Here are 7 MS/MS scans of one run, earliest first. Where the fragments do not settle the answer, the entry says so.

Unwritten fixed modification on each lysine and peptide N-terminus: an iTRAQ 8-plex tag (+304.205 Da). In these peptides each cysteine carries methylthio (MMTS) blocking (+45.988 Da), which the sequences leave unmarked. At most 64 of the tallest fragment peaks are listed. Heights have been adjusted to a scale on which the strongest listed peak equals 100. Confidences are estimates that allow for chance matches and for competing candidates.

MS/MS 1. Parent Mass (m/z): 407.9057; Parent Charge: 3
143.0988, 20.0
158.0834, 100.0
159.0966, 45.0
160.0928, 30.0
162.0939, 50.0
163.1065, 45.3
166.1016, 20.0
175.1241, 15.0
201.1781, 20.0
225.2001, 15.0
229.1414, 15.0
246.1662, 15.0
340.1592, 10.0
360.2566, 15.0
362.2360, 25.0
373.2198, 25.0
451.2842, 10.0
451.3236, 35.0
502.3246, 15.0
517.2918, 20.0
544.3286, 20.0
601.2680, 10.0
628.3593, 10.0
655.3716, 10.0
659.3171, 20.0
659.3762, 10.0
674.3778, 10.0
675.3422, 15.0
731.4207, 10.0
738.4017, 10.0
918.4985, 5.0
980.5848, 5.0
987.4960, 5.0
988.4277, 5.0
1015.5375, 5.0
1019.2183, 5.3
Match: not identified

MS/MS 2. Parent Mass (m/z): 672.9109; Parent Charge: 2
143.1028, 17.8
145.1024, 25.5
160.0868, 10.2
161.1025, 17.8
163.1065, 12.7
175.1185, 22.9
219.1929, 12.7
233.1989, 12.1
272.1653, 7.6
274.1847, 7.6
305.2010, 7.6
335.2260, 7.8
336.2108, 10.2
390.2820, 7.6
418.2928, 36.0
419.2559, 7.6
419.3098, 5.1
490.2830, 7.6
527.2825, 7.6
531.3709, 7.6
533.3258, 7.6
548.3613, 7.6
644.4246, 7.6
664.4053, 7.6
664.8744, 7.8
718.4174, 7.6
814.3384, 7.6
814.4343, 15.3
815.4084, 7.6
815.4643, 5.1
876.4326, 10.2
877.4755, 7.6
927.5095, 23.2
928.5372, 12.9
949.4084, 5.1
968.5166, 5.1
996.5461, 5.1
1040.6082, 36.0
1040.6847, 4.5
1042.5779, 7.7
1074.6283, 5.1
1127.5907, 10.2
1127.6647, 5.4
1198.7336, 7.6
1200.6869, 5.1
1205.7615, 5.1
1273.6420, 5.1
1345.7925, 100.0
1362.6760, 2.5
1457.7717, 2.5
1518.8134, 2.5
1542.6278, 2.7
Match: IINTPEVVR
Reliability: 0.45
Other possibilities: something unlisted - 0.55
Labelled peaks: 418.2928 (b1+), 927.5095 (y8+), 175.1185 (y1+), 814.4343 (y7+), 274.1847 (y2+), 531.3709 (b2+), 664.4053 (precursor-NH3++)

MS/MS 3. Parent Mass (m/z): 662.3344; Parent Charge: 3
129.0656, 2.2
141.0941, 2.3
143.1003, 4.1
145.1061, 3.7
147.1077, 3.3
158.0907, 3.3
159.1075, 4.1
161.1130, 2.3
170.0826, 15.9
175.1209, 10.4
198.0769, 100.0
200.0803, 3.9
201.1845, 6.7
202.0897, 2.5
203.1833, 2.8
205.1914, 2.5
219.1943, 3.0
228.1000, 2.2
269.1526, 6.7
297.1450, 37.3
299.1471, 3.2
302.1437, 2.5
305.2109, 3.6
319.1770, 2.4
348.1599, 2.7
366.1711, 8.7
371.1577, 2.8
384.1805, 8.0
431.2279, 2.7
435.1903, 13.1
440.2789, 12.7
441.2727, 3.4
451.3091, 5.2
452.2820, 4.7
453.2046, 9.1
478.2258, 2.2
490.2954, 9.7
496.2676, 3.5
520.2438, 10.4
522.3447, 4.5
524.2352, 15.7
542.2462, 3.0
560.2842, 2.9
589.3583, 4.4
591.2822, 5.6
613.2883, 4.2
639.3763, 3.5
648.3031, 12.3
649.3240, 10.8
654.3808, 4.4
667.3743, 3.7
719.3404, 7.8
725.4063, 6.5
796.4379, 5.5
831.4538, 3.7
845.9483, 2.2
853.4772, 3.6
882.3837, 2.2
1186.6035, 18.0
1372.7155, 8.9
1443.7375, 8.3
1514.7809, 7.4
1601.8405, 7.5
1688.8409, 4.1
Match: no confident match

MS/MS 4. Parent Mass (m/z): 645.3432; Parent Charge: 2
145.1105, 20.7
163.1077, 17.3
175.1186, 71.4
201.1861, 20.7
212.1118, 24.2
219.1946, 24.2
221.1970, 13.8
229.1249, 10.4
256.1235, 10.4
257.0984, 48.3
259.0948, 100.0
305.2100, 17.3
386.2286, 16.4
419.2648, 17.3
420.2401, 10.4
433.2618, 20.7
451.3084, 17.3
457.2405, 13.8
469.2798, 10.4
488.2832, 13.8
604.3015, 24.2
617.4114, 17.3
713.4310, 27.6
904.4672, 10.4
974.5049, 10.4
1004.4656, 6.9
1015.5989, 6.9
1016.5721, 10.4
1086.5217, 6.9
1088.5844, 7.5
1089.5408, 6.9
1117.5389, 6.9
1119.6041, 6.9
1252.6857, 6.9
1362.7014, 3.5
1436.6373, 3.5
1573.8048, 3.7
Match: unassigned

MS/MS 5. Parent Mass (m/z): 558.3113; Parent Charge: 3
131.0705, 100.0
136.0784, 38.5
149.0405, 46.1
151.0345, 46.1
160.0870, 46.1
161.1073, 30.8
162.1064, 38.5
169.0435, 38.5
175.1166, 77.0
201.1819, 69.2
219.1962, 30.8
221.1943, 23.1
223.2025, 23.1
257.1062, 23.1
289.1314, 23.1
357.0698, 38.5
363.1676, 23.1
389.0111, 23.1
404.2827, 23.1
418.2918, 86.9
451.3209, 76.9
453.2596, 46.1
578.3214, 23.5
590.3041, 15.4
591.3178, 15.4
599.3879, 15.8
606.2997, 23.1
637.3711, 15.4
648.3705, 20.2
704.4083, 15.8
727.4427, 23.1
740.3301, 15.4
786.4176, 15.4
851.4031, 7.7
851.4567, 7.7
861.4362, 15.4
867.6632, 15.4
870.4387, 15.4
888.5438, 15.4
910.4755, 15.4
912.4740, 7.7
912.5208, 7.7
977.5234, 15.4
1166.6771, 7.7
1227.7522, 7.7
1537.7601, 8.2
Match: not identified

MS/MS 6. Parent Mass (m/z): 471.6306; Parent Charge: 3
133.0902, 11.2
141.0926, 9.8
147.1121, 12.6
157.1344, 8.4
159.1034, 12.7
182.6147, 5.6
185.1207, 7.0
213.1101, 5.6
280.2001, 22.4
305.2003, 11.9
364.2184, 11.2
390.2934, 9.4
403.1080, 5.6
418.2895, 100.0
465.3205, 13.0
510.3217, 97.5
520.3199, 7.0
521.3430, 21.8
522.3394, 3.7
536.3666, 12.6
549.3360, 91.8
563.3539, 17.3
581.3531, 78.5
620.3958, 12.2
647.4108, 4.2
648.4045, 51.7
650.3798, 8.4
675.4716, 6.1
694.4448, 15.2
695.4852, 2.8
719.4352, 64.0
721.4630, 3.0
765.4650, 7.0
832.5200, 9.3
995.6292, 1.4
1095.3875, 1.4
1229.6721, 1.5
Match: LYLNPGK
Reliability: 0.45
Other possibilities: something unlisted - 0.55
Labelled peaks: 719.4352 (y4+), 563.3539 (b2-H2O+), 694.4448 (b3+), 832.5200 (y5+)

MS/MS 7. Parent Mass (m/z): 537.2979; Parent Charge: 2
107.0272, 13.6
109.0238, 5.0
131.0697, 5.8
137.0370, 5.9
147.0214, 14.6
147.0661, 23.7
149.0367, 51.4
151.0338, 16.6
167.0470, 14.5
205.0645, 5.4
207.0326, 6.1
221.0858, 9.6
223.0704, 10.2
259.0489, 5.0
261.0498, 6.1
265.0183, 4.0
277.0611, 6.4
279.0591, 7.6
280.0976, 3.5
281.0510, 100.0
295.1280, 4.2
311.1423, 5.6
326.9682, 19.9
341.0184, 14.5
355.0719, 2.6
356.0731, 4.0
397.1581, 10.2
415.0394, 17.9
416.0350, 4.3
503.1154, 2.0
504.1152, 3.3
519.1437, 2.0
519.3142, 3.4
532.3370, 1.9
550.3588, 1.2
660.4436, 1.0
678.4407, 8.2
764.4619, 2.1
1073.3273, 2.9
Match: unassigned

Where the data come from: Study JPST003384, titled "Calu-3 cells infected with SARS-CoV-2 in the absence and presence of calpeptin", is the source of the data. This sample is of Homo sapiens origin. Sample conditions: strain: Calu-3; material: cells. Peptides were produced with trypsin as the protease. Acquisition was done on TripleTOF 5600.